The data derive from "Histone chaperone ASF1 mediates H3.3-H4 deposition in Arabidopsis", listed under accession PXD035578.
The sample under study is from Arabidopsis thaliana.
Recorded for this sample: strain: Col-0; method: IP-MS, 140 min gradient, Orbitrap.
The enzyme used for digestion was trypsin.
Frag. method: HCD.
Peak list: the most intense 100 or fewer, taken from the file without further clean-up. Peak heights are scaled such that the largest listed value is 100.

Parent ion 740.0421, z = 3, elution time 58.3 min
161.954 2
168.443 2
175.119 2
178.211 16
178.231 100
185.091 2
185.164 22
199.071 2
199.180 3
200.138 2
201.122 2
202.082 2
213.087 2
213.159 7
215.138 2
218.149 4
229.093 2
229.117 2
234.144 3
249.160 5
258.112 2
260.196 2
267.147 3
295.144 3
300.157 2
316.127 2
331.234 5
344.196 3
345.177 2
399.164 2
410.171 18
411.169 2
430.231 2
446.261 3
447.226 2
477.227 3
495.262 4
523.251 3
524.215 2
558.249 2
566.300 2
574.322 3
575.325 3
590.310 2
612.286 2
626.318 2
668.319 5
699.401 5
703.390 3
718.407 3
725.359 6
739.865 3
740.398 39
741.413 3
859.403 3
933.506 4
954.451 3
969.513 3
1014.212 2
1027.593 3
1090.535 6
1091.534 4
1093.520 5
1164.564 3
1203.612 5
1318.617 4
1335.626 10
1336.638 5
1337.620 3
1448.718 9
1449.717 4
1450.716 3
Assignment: VIESNNILGNAC[+57.0215]TNKLDQSK, probability 0.99
Mods: carbamidomethylation on C12 | Intensity explained: 24% | Backbone bonds with an ion: 10 of 19 | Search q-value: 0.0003 | Order not fixed by the main ion series: V1-I2, E3-I7, G9-N10, T13-N14, D17-Q18, S19-K20
Marked peaks: 185.164 a2+ | 213.159 b2+ | 234.144 y2+ | 316.127 int SNN | 344.196 y3-H2O+ | 345.177 y3-NH3+ | 477.227 y4+ | 590.310 y5+ | 668.319 y12++ | 718.407 y6+ | 933.506 y8+ | 1093.520 y9+ | 1164.564 y10+ | 1318.617 y12-NH3+ | 1335.626 y12+ | 1336.638 y12+ 13C | 1448.718 y13+ | 1449.717 y13+ 13C | 1450.716 y13+ 13C2